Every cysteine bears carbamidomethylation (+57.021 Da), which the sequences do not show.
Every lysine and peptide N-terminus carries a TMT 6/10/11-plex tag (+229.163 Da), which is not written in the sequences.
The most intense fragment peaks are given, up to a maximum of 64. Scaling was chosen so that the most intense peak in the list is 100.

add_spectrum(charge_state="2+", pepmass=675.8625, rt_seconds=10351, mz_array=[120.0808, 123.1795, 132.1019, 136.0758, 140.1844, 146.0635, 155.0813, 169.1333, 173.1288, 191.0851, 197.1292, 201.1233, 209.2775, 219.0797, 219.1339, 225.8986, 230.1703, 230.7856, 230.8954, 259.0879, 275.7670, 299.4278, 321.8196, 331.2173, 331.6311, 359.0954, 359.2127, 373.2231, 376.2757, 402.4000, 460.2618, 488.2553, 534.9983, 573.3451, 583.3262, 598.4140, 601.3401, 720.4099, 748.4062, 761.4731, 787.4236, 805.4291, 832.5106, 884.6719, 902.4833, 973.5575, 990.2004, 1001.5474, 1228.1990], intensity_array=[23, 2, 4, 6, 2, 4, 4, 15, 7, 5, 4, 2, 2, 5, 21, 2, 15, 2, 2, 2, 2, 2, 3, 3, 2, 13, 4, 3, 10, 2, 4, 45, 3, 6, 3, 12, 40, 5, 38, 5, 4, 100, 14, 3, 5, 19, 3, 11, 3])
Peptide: EEIFGPVMSI - very strong, 99%
Modifications: only the fixed ones; Molecular formula: C59[13C]4H100N11[15N]O18S; Bonds covered: 9 of 9; Protein match: 4-trimethylaminobutyraldehyde dehydrogenase (ALDH9A1, P49189); Organism: Homo sapiens; Observed mass: 1349.710 Da; Peptide ends: one end was not made by the enzyme; Order taken from the database: none
What each peak is: 132.1019 y1, 219.1339 y2, 359.2127 b1, 488.2553 b2, 601.3401 b3, 748.4062 b4, 805.4291 b5, 902.4833 b6, 1001.5474 b7, 201.1233 y2-H2O, 583.3262 b3-H2O, 787.4236 b5-H2O, 331.2173 a1, 460.2618 a2, 573.3451 a3, 720.4099 a4, 973.5575 a7, 155.0813 internal-GP, 169.1333 internal-PV-CO, 191.0851 internal-MS-CO, 197.1292 internal-PV, 219.0797 internal-MS, 120.0808 F immonium, 230.1703 cleaved tag

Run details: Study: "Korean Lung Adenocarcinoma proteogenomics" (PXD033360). organism=Homo sapiens. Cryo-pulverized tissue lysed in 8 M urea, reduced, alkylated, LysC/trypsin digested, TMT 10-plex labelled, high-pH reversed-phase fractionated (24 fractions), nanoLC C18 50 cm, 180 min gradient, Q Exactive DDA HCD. Sample conditions: material: lung tissue; clinical group: never-smoker lung adenocarcinoma without EGFR or ALK alteration; extract: tryptic peptides, high-pH reversed-phase fraction, global proteome; fraction: 12. The protease here was trypsin. Acquisition details: instrument Q Exactive, fragmentation HCD.